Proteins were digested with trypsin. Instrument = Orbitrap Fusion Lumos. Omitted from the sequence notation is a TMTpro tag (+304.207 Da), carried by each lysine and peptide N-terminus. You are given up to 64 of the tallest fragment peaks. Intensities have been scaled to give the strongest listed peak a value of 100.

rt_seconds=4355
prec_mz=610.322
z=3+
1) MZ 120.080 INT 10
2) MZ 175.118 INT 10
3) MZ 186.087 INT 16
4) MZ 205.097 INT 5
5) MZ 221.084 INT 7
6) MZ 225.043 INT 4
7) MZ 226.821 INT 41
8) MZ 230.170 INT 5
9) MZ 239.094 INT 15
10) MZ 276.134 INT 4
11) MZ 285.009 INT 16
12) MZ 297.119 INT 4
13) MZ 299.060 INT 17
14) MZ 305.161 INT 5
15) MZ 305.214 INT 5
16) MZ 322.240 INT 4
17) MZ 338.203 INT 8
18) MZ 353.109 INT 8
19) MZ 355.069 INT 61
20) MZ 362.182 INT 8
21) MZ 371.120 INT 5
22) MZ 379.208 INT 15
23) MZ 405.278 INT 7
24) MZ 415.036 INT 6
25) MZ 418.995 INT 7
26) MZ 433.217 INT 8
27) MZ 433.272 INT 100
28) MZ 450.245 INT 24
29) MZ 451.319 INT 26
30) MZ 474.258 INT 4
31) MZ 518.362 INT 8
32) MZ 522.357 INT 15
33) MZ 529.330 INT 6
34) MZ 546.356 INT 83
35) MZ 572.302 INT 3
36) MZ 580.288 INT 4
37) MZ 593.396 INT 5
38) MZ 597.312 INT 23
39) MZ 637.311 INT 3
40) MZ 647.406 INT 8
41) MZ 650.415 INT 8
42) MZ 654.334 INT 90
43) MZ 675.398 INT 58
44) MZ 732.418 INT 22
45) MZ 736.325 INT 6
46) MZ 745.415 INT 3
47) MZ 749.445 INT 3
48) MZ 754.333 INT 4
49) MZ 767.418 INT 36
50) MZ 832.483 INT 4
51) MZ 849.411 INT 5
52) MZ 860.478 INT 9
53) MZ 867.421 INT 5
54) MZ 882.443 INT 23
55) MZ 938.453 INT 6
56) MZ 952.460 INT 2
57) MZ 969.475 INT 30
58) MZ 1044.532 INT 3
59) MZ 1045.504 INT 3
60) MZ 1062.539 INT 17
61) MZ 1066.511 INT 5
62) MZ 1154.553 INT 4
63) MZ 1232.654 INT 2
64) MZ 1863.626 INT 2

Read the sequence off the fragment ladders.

With a charge of 3+, the precursor at m/z 610.322 amounts to 1827.944 Da as a neutral molecule.

The y ladder begins at 19.018 (water plus a proton) and is read from the C-terminus:
y1 175.118: +156.100 = R
y3 379.208: +204.090 = a gap (could be F + G, in either order)
y4 450.245: +71.037 = A
y5 597.312: +147.067 = F
y6 654.334: +57.022 = G
y7 767.418: +113.084 = L/I
y8 882.443: +115.025 = D
y9 969.475: +87.032 = S
y11 1154.553: +185.078 = a gap (could be A + N, or G + Q, in either order)
The last y ion falls 674.40 short of MH+, which corresponds to residues not identified by this step

The b ions, taken from the N-terminus, build up from a proton (1.007):
b1 433.272: +432.265 = Q with the terminal +304.21
b2 546.356: +113.084 = L/I
b3 675.398: +129.042 = E
b4 732.418: +57.020 = G
b5 860.478: +128.060 = Q
b7 1062.539: +202.061 = a gap (could be A + M, or C + V, or D + S, in either order)

These singly charged ions give only part of the sequence: QLEGQSDLGFA<204.090>R. Each L may be isoleucine.

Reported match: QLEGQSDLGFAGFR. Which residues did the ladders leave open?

204.090 = GF (calculated 204.090)
Peptide mass: 1827.944 Da (calculated).

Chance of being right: 99%
Fragment assignments:
- 175.118: y(1)
- 379.208: y(3)
- 450.245: y(4)
- 597.312: y(5)
- 654.334: y(6)
- 767.418: y(7)
- 882.443: y(8)
- 969.475: y(9)
- 1154.553: y(11)
- 433.272: b(1)
- 546.356: b(2)
- 675.398: b(3)
- 732.418: b(4)
- 860.478: b(5)
- 1062.539: b(7)
- 305.161: y(2)-NH3
- 362.182: y(3)-NH3
- 433.217: y(4)-NH3
- 580.288: y(5)-NH3
- 637.311: y(6)-NH3
- 529.330: b(2)-NH3
- 1044.532: b(7)-H2O
- 1045.504: b(7)-NH3
- 405.278: a(1)
- 518.362: a(2)
- 647.406: a(3)
- 832.483: a(5)
- 186.087: int. GQ
- 205.097: int. GF
- 276.134: int. GFA
- 120.080: immonium F
- 305.214: whole tag